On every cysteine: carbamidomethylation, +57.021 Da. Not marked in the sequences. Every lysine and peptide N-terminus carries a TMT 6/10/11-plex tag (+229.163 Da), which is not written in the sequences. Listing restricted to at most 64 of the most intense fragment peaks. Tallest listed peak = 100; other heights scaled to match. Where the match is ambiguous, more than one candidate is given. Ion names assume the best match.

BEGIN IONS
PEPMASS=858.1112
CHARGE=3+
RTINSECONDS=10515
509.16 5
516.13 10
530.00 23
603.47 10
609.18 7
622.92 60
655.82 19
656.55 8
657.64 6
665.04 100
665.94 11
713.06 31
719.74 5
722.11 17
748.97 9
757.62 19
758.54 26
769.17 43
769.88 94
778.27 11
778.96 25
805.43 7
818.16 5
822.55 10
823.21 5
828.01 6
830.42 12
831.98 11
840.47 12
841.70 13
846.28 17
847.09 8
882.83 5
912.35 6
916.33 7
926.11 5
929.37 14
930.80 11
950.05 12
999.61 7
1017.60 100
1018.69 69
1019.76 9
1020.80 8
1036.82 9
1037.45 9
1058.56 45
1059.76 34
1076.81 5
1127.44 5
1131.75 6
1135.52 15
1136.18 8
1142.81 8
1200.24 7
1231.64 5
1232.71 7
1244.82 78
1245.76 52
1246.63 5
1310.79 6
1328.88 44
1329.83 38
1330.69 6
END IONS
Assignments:
516.13,y4
530.00,b8^2
665.04,y12^2
713.06,b11-18^2
722.11,b11^2
748.97,y13-18^2
778.27,b12^2
805.43,y7
818.16,b13-18^2
822.55,y14^2
830.42,b6
929.37,b7 or y16^2
950.05,b15^2
999.61,y9-18
1017.60,y9
1018.69,y9 13C
1076.81,b18-18^2
1231.64,y11
1244.82,b9
1245.76,b9 13C
1310.79,y12-18
1328.88,y12
1329.83,y12 13C
Sequence: EVGLSDVEWPTLPDMSALLDR
Posterior probability: 0.90
PTMs: only the fixed ones
Formula: C111[13C]4H183N26[15N]O37S
Precursor error: +0.9 ppm
Backbone bonds with an ion: 10 of 20
Source protein: Uncharacterized protein (PAPYR_9106, A0ABQ8U998)
Residues: 442-462
Species: Paratrimastix pyriformis
Measured neutral mass: 2571.312 Da

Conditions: The sample is from Paratrimastix pyriformis. Experimental condition: material: cells; tmt channels: differential centrifugation subcellular fractions (LOPIT). Enzymatic digestion was performed using trypsin. Instrument and fragmentation method: Orbitrap Fusion, CID. Low-resolution MS/MS; allow 0.5 m/z on fragment masses.